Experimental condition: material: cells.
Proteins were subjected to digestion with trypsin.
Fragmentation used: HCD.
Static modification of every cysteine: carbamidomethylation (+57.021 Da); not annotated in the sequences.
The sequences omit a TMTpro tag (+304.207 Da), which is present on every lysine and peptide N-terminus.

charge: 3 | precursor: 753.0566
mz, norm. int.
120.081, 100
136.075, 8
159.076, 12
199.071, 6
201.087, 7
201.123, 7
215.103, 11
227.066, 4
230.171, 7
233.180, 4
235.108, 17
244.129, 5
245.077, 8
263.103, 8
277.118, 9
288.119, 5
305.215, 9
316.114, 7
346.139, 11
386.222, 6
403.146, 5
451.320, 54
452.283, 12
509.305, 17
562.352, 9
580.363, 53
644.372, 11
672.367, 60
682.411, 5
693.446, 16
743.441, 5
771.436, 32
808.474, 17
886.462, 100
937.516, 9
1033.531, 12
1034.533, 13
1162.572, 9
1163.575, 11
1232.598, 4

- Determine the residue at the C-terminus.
  Lysine (K)

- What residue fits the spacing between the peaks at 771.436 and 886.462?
  Observed 115.026, residue mass 115.027, matched to aspartate (D).

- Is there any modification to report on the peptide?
  No, none.

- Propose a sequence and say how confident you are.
  FGYVDFESAEDLEK [near certain, 99%]

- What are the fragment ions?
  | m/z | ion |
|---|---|
| 886.462 | b5 |
| 120.081 | immonium F |
| 672.367 | b3 |
| 451.320 | y1 |
| 580.363 | y2 |
| 771.436 | b4 |
| 235.108 | internal-DF-CO |
| 808.474 | y4 |
| 509.305 | b2 |
| 693.446 | y3 |
| 1034.533 | b6 13C |
| 159.076 | internal-SA |
| 452.283 | b1 |
| 1033.531 | b6 |
| 215.103 | internal-VD |
| 644.372 | a3 |
| 1163.575 | b7 13C |
| 277.118 | internal-FE |
| 562.352 | y2-H2O |
| 305.215 | whole tag |
| 1162.572 | b7 |
| 937.516 | y5 |
| 245.077 | internal-ED |
| 263.103 | internal-DF |
| 136.075 | immonium Y |
| 201.087 | internal-AE |
| 316.114 | internal-AED |
| 743.441 | a4 |
| 288.119 | internal-ESA |
| 403.146 | internal-SAED |
| 227.066 | internal-ED-H2O |